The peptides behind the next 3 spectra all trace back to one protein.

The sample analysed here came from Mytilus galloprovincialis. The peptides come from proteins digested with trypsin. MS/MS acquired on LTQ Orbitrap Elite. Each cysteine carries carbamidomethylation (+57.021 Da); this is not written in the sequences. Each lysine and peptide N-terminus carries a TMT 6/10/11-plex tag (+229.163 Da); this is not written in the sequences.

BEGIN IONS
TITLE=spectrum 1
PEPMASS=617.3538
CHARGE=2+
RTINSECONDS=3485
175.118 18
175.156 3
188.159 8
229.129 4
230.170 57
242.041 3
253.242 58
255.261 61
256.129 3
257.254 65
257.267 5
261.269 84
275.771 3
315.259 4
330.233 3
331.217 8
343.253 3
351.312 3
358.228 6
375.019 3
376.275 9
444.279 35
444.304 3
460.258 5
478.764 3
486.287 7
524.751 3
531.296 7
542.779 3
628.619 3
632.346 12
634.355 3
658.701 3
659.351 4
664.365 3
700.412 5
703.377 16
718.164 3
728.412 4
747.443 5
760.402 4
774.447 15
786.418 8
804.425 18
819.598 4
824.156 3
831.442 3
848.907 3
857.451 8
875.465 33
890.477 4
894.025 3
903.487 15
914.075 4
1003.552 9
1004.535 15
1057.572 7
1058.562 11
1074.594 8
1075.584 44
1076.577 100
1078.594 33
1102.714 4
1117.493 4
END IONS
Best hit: TEATATAIAR, almost certain
Identified fragments: 175.118 = y1, 229.129 = y2-NH3, 230.170 = tag ion, 331.217 = b1, 460.258 = b2, 531.296 = b3, 632.346 = b4, 703.377 = b5, 774.447 = y8, 786.418 = b6-H2O, 804.425 = b6, 857.451 = b7-H2O, 875.465 = b7, 903.487 = y9

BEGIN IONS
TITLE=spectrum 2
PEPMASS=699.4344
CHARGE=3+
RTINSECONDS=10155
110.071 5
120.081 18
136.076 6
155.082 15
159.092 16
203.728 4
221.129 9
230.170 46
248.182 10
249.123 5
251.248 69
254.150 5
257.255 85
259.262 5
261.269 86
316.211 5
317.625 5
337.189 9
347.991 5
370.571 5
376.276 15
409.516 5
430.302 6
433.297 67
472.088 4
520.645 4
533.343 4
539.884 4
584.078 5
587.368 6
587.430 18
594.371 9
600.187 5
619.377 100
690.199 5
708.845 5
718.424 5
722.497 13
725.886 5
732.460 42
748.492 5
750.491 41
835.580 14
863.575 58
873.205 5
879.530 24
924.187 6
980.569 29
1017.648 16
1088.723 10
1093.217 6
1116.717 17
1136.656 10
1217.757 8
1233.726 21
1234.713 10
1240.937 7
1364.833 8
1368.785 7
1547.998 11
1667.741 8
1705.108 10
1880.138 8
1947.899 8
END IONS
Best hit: KYIPGVTFLWGK, almost certain
Identified fragments: 120.081 = imm F, 136.076 = imm Y, 155.082 = internal PG, 159.092 = imm W, 221.129 = internal TF-CO, 230.170 = tag ion, 249.123 = internal TF, 254.150 = internal PGV, 376.276 = y1, 433.297 = y2, 587.430 = b1, 619.377 = y3, 722.497 = a2, 732.460 = y4, 750.491 = b2, 835.580 = a3, 863.575 = b3, 879.530 = y5, 980.569 = y6, 1017.648 = b5, 1088.723 = a6, 1116.717 = b6, 1136.656 = y8, 1217.757 = b7, 1233.726 = y9, 1364.833 = b8

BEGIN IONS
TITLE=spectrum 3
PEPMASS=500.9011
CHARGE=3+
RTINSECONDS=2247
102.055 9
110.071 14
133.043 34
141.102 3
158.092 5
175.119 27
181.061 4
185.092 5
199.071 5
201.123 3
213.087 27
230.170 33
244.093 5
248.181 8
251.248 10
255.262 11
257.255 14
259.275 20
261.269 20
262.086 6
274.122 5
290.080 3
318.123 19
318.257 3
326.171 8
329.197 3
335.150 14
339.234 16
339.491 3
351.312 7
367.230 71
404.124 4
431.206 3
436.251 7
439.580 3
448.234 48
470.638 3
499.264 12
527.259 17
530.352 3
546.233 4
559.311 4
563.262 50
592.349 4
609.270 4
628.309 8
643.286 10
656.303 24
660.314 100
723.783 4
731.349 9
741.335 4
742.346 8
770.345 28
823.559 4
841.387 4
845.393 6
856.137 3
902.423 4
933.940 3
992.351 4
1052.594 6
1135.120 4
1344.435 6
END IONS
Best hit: HCENAPDICR, almost certain
Identified fragments: 102.055 = imm E, 110.071 = imm H, 133.043 = imm C(cam), 158.092 = y1-NH3, 175.119 = y1, 185.092 = internal PD-CO, 213.087 = internal PD, 230.170 = tag ion, 244.093 = internal EN, 262.086 = internal CE-CO, 274.122 = internal IC, 290.080 = internal CE, 318.123 = y2-NH3, 326.171 = internal PDI, 335.150 = y2, 339.234 = a1, 367.230 = b1, 404.124 = internal CEN, 431.206 = y3-NH3, 448.234 = y3, 499.264 = a2, 527.259 = b2, 546.233 = y4-NH3, 563.262 = y4, 628.309 = a3, 643.286 = y5-NH3, 656.303 = b3, 660.314 = y5, 731.349 = y6, 742.346 = a4, 770.345 = b4, 841.387 = b5, 845.393 = y7

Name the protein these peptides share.
Uncharacterized protein (MGAL_10B087800, A0A8B6HRU8).